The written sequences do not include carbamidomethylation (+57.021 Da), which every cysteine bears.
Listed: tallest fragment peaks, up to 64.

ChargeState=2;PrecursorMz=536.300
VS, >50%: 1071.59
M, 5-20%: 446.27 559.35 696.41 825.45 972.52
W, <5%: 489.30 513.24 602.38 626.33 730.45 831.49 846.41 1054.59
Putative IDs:
#1 VFEHIGK[hydroxyisobutyryl]R	90%
Modified residues: hydroxyisobutyrylation on K7 | Chemical formula: C49H78N14O13 | Calculated monoisotopic mass: 1070.5873 Da | Cleavages seen: 5 of 7 | Precursor neutral mass: 1070.585 Da | Order not shown by the fragments: G6-R8
Peak assignments:
m/z 446.27: y3
m/z 559.35: y4
m/z 696.41: y5
m/z 825.45: y6
m/z 972.52: y7
m/z 513.24: b4
m/z 626.33: b5
m/z 1071.59: p

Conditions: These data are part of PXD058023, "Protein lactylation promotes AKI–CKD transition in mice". The sample analysed here came from Mus musculus. Conditions of this sample: material: kidney. Digestion protease: trypsin. Acquired on timsTOF Pro. Where isotope peaks gave a fragment's charge, it was converted to its singly charged m/z.